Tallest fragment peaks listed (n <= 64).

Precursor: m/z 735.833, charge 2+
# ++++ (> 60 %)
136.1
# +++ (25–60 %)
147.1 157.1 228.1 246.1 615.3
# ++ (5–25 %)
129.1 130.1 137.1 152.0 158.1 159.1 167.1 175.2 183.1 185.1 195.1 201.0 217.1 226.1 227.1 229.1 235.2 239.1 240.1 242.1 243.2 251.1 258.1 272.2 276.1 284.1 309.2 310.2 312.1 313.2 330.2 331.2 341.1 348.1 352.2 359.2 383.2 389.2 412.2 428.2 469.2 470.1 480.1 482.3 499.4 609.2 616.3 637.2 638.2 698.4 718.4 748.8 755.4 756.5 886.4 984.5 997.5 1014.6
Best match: SSAIQMGT[Phospho]PELEK (prob. 99%)
Modified residues: phosphorylation on T8
Monoisotopic mass: 1469.6473 Da
Intensity explained: 39%
Bonds covered: 6 of 12
Protein match: A-kinase anchor protein 5 (Akap5, D3YVF0)
Taxon: Mus musculus
Peaks accounted for:
- 276.1: y2
- 389.2: y3
- 615.3: y5
- 175.2: b2
- 246.1: b3
- 359.2: b4
- 129.1: y1-H2O
- 258.1: y2-H2O
- 698.4: y6-H3PO4
- 755.4: y7-H3PO4
- 886.4: y8-H3PO4
- 157.1: b2-H2O
- 228.1: b3-H2O
- 341.1: b4-H2O
- 469.2: b5-H2O
- 331.2: a4
- 147.1: y1 or a2
- 984.5: b10-H3PO4 or y8
- 616.3: y5 iso1
- 756.5: y7-H3PO4 iso1

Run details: Organism: Mus musculus. The mass spectrometer used for acquisition was Orbitrap Fusion Lumos. Fragments were measured at unit resolution, so match them within 0.5 m/z.